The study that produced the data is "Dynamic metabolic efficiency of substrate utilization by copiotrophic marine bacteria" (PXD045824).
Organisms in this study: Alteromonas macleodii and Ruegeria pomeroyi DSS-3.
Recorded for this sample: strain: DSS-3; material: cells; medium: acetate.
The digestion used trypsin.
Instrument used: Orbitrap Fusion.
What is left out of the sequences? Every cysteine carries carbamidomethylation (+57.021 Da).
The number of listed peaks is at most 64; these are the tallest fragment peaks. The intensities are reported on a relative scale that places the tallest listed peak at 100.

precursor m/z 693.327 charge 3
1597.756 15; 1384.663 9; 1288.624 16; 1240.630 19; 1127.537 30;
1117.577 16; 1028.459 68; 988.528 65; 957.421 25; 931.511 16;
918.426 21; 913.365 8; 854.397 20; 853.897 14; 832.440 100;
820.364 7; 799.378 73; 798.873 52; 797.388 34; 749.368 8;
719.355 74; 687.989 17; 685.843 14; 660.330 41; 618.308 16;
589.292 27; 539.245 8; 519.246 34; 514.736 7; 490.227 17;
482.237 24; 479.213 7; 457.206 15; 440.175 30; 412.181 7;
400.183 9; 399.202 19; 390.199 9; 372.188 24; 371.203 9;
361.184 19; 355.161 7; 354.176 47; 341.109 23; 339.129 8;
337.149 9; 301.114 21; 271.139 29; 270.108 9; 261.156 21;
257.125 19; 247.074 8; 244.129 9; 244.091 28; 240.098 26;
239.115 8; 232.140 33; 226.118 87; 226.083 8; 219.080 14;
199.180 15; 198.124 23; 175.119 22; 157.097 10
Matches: {"PQQQPDGSLVACHAVEEGR": "firm"}
Elemental formula: C85H136N28O31S
Monoisotopic mass: 2076.9647 Da
Matched intensity: 54%
Bonds covered: 15 of 18
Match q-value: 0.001
Protein: Oligopeptide/dipeptide ABC transporter, ATP-binding protein (SPO3778, Q5LLY7)
Order taken from the database: P1-Q2, P5-D6, G7-S8
Peak assignments: y1 175.119; a2 198.124; b2 226.118; y2 232.140; int. QQ 257.125; int. PDG 270.108; b3-17 337.149; b3 354.176; y3 361.184; y7-18^2 390.199; y7^2 399.202; int. ACHA 440.175; y8^2 479.213; b4 482.237; y4 490.227; y9^2 514.736; y5 589.292; y6 660.330; y7 797.388; y15^2 798.873; y15^2 M+1 799.378; b8-18 820.364; y16-18^2 853.897; y16-17^2 854.397; y17-17^2 918.426; y8 957.421; y9 1028.459; y10 1127.537; y11 1240.630; y13 1384.663